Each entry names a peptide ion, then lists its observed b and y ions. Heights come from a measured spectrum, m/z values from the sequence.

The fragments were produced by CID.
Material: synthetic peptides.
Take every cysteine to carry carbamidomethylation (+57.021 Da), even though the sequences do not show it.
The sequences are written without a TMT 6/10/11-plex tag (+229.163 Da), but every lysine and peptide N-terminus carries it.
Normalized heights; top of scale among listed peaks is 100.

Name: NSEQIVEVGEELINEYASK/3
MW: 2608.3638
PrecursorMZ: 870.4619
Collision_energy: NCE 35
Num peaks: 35
344.213 4 b1
376.276 91 y1
413.729 4 y5++
463.308 100 y2
527.293 7 y7++
534.345 64 y3
560.288 13 b3
583.835 7 y8++
648.356 2 y9++
688.346 13 b4
697.408 76 y4
712.877 7 y10++
741.388 15 y11++
790.922 9 y12++
801.430 22 b5
826.451 64 y5
855.443 67 y13++
900.499 58 b6
904.978 13 y14++
940.494 65 y6
961.520 4 y15++
1025.549 7 y16++
1029.541 40 b7
1053.578 20 y7
1090.070 5 y17++
1128.610 69 b8
1133.586 7 y18++
1166.662 5 y8
1185.631 15 b9
1295.704 4 y9
1314.674 5 b10
1443.716 11 b11
1481.769 4 y11
1556.801 4 b12
1669.885 18 b13

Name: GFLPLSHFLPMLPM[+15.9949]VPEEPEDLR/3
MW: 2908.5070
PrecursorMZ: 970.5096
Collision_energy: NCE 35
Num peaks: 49
288.203 4 y2
403.230 1 y3
434.260 3 b2
444.209 1 y7++
491.290 28 b7++
492.735 2 y8++
542.269 2 y9++
547.344 11 b3
564.824 64 b8++
615.787 1 y10++
621.366 100 b9++
629.325 13 y5
644.397 3 b4
664.314 11 y11++
669.892 8 b10++
720.856 5 y12++
735.412 48 b11++
757.481 10 b5
758.368 8 y6
786.376 6 y13++
791.954 45 b12++
834.902 40 y14++
840.481 6 b13++
844.513 18 b6
887.411 6 y7
891.444 11 y15++
913.999 21 b14++
981.572 5 b7
984.463 40 y8
1033.508 2 y17++
1077.024 3 y18++
1083.532 10 y9
1128.640 12 b8
1141.102 13 b18++
1182.092 3 y20++
1189.628 2 b19++
1230.567 2 y10
1238.634 1 y21++
1241.724 43 b9
1254.149 4 b20++
1312.169 32 y22++
1327.620 64 y11
1368.205 2 b22++
1440.704 5 y12
1469.818 3 b11
1571.744 2 y13
1582.902 13 b12
1668.797 36 y14
1781.881 5 y15

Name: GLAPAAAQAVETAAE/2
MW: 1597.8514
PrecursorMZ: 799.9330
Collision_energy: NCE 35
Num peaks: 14
391.182 14 y4
400.276 14 b2
471.313 57 b3
520.225 29 y5
639.403 100 b5
690.330 14 y7
710.440 29 b6
781.477 43 b7
889.426 14 y9
909.536 29 b8
980.573 43 b9
1079.641 86 b10
1128.553 43 y12
1208.684 29 b11

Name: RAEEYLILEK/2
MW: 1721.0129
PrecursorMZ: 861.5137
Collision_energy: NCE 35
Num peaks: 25
376.276 85 y1
386.271 26 b1
439.732 2 b5++
457.308 7 b2
496.274 6 b6++
504.321 3 y6++
505.318 41 y2
552.816 6 b7++
586.351 50 b3
609.358 7 b8++
618.402 74 y3
633.363 2 y8++
673.880 15 b9++
715.394 73 b4
731.486 29 y4
844.570 64 y5
878.457 9 b5
991.541 28 b6
1007.634 85 y6
1104.625 56 b7
1136.676 47 y7
1217.709 34 b8
1265.719 14 y8
1336.756 47 y9
1346.752 100 b9

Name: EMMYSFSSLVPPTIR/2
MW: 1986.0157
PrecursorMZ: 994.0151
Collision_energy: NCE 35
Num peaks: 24
359.213 14 b1
486.303 4 y4
490.253 22 b2
558.824 1 y10++
583.356 100 y5
621.294 28 b3
682.425 14 y6
784.357 28 b4
795.509 8 y7
814.912 1 y14++
871.389 19 b5
882.541 12 y8
969.573 21 y9
1018.458 10 b6
1105.490 15 b7
1116.641 17 y10
1192.522 15 b8
1203.673 34 y11
1305.606 26 b9
1366.737 25 y12
1404.674 84 b10
1497.777 17 y13
1628.818 15 y14
1812.911 2 b14

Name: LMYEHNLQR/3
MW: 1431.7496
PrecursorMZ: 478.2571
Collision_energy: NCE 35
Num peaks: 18
175.119 13 y1
303.178 13 y2
334.185 63 y5++
343.254 17 b1
398.707 2 y6++
416.262 42 y3
452.233 69 b5++
474.295 4 b2
509.255 39 b6++
530.305 100 y4
545.759 4 y8++
565.797 19 b7++
629.826 28 b8++
637.358 31 b3
667.363 28 y5
766.401 66 b4
796.406 3 y6
903.460 2 b5

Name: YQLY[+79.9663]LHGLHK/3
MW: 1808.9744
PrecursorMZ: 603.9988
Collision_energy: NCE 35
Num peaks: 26
188.642 1 y1++
257.171 22 y2++
313.713 6 y3++
342.224 34 y4++
376.276 89 y1
393.234 9 b1
410.753 30 y5++
467.295 8 y6++
513.335 100 y2
521.292 8 b2
564.278 82 b6++
588.810 20 y7++
592.789 95 b7++
626.419 25 y3
634.376 14 b3
645.352 7 y8++
649.331 52 b8++
683.440 76 y4
709.381 3 y9++
717.860 24 b9++
820.499 9 y5
877.406 17 b4
933.583 2 y6
990.490 42 b5
1127.549 20 b6
1297.654 2 b8

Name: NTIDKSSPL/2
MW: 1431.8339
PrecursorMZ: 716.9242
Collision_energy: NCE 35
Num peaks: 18
229.155 5 y2
316.187 3 y3
344.213 12 b1
445.261 13 b2
515.818 16 b5++
545.321 8 y8++
558.345 9 b3
559.335 26 b6++
602.851 69 b7++
651.377 14 b8++
673.372 100 b4
760.477 82 y5
875.504 17 y6
988.588 9 y7
1030.630 3 b5
1089.635 11 y8
1117.662 3 b6
1204.694 11 b7

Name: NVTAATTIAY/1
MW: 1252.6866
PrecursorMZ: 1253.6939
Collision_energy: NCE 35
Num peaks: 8
443.282 6 b2
544.329 9 b3
615.366 15 b4
686.403 30 b5
787.451 30 b6
888.499 36 b7
1001.583 52 b8
1072.620 100 b9

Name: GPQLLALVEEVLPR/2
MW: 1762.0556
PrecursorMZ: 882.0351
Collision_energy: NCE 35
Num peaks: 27
272.172 14 y2
287.192 18 b1
384.244 2 b2
385.256 12 y3
484.324 93 y4
512.303 57 b3
513.303 11 y9++
613.367 88 y5
625.387 76 b4
626.387 27 y11++
738.471 89 b5
742.409 33 y6
809.508 93 b6
841.478 42 y7
922.592 64 b7
954.562 52 y8
1021.661 53 b8
1025.599 100 y9
1138.683 69 y10
1150.703 73 b9
1251.767 33 y11
1279.746 62 b10
1378.814 35 b11
1379.826 30 y12
1476.878 47 y13
1491.898 38 b12
1588.951 4 b13

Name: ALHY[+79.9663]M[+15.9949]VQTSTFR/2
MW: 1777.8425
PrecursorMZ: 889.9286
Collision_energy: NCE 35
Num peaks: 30
301.207 75 b1
322.187 20 y2
414.291 100 b2
423.235 23 y3
493.242 8 y8++
510.267 55 y4
520.746 3 b6++
551.350 68 b3
584.775 13 b7++
611.315 88 y5
614.757 4 y9++
635.299 10 b8++
678.815 8 b9++
683.286 16 y10++
729.339 5 b10++
739.373 83 y6
794.380 77 b4
802.873 23 b11++
838.442 42 y7
941.415 34 b5
985.477 29 y8
1040.484 40 b6
1168.542 65 b7
1228.507 46 y9
1269.590 15 b8
1356.622 4 b9
1365.566 85 y10
1457.670 4 b10
1478.650 61 y11
1604.738 21 b11

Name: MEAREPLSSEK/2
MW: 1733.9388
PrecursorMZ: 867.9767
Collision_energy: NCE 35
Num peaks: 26
361.211 9 b1
376.276 39 y1
490.253 18 b2
505.318 7 y2
561.290 7 b3
572.305 2 b8++
587.835 4 y8++
592.350 18 y3
615.821 3 b9++
623.354 100 y9++
679.382 25 y4
680.342 27 b10++
687.875 4 y10++
717.392 19 b4
792.466 6 y5
846.434 51 b5
889.519 83 y6
943.487 1 b6
1018.562 21 y7
1056.571 16 b7
1143.603 8 b8
1174.663 6 y8
1230.635 5 b9
1245.700 18 y9
1359.678 44 b10
1374.743 4 y10

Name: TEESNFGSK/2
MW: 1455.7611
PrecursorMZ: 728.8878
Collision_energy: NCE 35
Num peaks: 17
331.218 24 b1
376.276 36 y1
460.260 63 b2
463.308 22 y2
499.261 1 y7++
520.329 59 y3
589.303 81 b3
667.398 54 y4
676.335 27 b4
781.441 28 y5
790.378 50 b5
868.473 100 y6
937.446 42 b6
994.468 19 b7
997.515 65 y7
1081.500 21 b8
1126.558 49 y8